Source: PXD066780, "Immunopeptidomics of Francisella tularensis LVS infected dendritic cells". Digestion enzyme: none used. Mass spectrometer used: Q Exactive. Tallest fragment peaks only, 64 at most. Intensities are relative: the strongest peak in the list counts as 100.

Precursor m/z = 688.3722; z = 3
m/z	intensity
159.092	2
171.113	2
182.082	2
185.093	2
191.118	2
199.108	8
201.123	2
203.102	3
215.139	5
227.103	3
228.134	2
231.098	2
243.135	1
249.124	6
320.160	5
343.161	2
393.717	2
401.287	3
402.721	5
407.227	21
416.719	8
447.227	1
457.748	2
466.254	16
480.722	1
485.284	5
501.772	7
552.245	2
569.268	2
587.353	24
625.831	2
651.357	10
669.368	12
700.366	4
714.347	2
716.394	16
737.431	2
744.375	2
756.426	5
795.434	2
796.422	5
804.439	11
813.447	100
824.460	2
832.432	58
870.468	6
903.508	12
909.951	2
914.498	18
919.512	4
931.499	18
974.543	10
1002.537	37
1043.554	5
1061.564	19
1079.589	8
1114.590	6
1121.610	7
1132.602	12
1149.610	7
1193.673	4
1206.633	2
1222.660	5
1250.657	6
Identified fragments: 401.287 is y_3 +RLI, 587.353 is y_5 +GE, 716.394 is y_6 +E, 813.447 is y_7 +P, 407.227 is y_7^2+, 914.498 is y_8 +T, 457.748 is y_8^2+, 1061.564 is y_9 +F, 1132.602 is y_10 +A, 485.284 is b_4, 669.368 is b_6 +PS, 832.432 is b_7 +Y, 416.719 is b_7^2+, 931.499 is b_8 +V, 466.254 is b_8^2+, 1002.537 is b_9 +A, 501.772 is b_9^2+, 1149.610 is b_10 +F, 1250.657 is b_11 +T, 625.831 is b_11^2+, 795.434 is y_7-H2O, 796.422 is y_7-NH3, 1043.554 is y_9-H2O, 1114.590 is y_10-H2O, 651.357 is b_6-H2O, 804.439 is a_7, 903.508 is a_8, 974.543 is a_9, 1121.610 is a_10, 1222.660 is a_11, 171.113 is VA internal, 185.093 is PS internal, 199.108 is TP internal, 215.139 is IT internal, 227.103 is PE internal, 249.124 is FT internal, 320.160 is AFT internal, 447.227 is PSYV internal, 569.268 is PEGER internal
Assignment: NRITPSYVAFTPEGERLI
Probability correct: 98%
Not ruled out: nothing close
Modified residues: none; Chemical formula: C93H147N25O28; Calculated mass: 2062.0847 Da; Precursor mass error: +4.9 ppm; Matched intensity: 88%; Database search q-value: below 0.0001; Species: Mus musculus; Measured neutral mass: 2062.095 Da; Stretches of unproven order: N1-T4, P5-S6, G14-E15, R16-I18